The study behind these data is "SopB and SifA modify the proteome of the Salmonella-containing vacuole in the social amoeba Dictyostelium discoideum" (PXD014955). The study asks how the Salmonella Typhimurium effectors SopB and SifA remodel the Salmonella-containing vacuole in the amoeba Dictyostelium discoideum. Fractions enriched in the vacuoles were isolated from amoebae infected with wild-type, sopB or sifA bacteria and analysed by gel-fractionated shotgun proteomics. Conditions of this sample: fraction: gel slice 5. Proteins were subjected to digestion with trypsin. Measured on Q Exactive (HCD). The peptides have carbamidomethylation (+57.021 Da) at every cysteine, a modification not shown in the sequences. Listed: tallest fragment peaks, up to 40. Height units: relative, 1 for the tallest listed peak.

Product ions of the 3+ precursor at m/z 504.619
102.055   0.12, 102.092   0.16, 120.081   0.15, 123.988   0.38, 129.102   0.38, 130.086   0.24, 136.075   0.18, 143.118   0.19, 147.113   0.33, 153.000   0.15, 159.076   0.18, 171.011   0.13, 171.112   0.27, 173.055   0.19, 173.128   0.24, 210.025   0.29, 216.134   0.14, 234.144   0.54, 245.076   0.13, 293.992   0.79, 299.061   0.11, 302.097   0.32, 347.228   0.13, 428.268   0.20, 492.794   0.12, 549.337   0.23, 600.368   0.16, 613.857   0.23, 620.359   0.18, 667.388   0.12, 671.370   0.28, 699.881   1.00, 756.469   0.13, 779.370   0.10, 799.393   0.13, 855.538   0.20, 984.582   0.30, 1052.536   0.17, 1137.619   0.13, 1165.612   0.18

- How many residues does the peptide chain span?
  A total of 14 residues.

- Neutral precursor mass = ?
  A neutral mass of 1510.835 Da follows from (m/z − 1.00728) × 3.

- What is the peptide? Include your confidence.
  IGDEIEVRPGVISK, almost certain

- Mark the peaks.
  147.113 y1
234.144 y2
347.228 y3
600.368 y6
756.469 y7
855.538 y8
984.582 y9
492.794 y9++
549.337 y10++
613.857 y11++
671.370 y12++
699.881 y13++
171.112 b2
1165.612 b11
129.102 y1-H2O
130.086 y1-NH3
216.134 y2-H2O
143.118 a2
1137.619 a11
173.055 internal GD
245.076 internal DE
302.097 internal GDE
102.055 immonium E

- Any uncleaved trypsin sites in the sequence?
  No, none.

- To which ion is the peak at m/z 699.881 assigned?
  The peak at m/z 699.881 is assigned to y13++, which represents the last 13 residues (GDEIEVRPGVISK), charge 2+.

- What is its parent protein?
  Eukaryotic translation initiation factor 2 subunit 3 (eif2s3, Q54XD8, Dictyostelium discoideum), residues 284 to 297.

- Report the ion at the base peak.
  m/z 699.881 is due to y13++, that is, the last 13 residues (GDEIEVRPGVISK), charge 2+.